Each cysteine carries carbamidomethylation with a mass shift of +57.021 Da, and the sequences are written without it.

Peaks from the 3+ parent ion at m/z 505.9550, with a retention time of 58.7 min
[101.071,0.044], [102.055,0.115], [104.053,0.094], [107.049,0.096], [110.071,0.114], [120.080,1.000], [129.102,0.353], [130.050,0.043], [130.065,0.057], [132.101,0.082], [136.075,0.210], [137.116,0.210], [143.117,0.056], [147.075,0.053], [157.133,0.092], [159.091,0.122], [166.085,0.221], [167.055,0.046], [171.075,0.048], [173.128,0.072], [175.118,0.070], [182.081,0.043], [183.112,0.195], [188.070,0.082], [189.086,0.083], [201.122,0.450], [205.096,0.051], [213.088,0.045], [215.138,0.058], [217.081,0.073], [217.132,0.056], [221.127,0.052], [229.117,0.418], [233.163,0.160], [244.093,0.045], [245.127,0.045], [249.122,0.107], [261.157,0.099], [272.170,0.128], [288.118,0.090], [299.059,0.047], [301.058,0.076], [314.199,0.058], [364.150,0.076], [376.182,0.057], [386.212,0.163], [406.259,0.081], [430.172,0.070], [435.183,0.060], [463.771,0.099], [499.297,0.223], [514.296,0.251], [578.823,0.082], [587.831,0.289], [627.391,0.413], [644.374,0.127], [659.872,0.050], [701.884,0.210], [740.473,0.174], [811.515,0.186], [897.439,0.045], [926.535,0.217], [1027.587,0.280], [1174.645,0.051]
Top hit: IDLFTDAIKLNPR (99%)
Modified residues: none | Elemental formula: C69H114N18O20 | Calculated mass: 1514.8457 Da | Matched intensity: 66% | Backbone bonds with an ion: 12 of 12
Fragment matches:
y1 175.118
y2 272.170
y3 386.212
y4 499.297
y5 627.391
y5 2+ 314.199
y6 740.473
y7 811.515
y7 2+ 406.259
y8 926.535
y8 2+ 463.771
y9 1027.587
y9 2+ 514.296
y10 1174.645
y10 2+ 587.831
y11 2+ 644.374
y12 2+ 701.884
b2 229.117
y10-H2O 2+ 578.823
a2 201.122
int. TD-CO 189.086
int. TD 217.081
int. FT-CO 221.127
int. LF-CO 233.163
int. FT 249.122
int. LF 261.157
int. TDA 288.118
int. FTD 364.150
int. DLF 376.182
int. FTDA 435.183
Imm-F 120.080

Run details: Species: Homo sapiens. Conditions of this sample: material: cell lysate; method: SILAC, Q Exactive; silac pair: MCF-10A vs MCF-7. Precursor fragmentation: HCD.